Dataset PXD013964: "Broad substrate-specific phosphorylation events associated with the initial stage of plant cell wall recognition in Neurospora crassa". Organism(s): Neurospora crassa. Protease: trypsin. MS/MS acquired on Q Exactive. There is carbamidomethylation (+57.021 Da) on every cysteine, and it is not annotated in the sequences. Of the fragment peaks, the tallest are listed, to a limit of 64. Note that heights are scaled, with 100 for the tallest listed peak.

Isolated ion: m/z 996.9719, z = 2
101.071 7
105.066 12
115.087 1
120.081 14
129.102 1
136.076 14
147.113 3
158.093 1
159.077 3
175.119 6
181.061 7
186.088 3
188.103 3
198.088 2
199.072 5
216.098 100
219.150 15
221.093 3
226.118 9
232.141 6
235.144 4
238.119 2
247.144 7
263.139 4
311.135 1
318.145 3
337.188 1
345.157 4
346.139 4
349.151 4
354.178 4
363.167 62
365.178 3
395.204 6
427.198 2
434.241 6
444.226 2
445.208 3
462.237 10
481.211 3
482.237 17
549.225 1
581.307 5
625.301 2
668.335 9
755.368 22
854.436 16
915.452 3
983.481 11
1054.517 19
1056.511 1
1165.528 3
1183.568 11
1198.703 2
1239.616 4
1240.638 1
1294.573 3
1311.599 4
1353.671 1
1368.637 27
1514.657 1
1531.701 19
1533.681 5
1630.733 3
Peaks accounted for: 175.12 is y1 +R, 232.14 is y2 +G, 395.20 is y3 +Y, 482.24 is y4 +S, 581.31 is y5 +V, 668.34 is y6 +S, 755.37 is y7 +S, 854.44 is y8 +V, 983.48 is y9 +E, 1054.52 is y10 +A, 1183.57 is y11 +E, 1368.64 is y13 +GQ, 1531.70 is y14 +Y, 216.10 is b2 +SQ, 363.17 is b3 +F, 462.24 is b4 +V, 625.30 is b5 +Y, 158.09 is y1-NH3, 198.09 is b2-H2O, 199.07 is b2-NH3, 345.16 is b3-H2O, 346.14 is b3-NH3, 444.23 is b4-H2O, 445.21 is b4-NH3, 188.10 is a2, 434.24 is a4, 186.09 is int(GQ), 219.15 is int(FV-CO), 221.09 is int(YG), 235.14 is int(VY-CO), 247.14 is int(FV), 263.14 is int(VY), 349.15 is int(YGQ), 101.07 is Q immonium, 120.08 is F immonium, 136.08 is Y immonium
Top hit: SQFVYGQEAEVSSVSYGR (almost certain)
PTMs: none; Chemical formula: C87H129N23O31; Backbone bonds with an ion: 15 of 17; Protein: NTF2 and RRM domain-containing protein (NCU07574, Q7S118); Precursor neutral mass: 1991.929 Da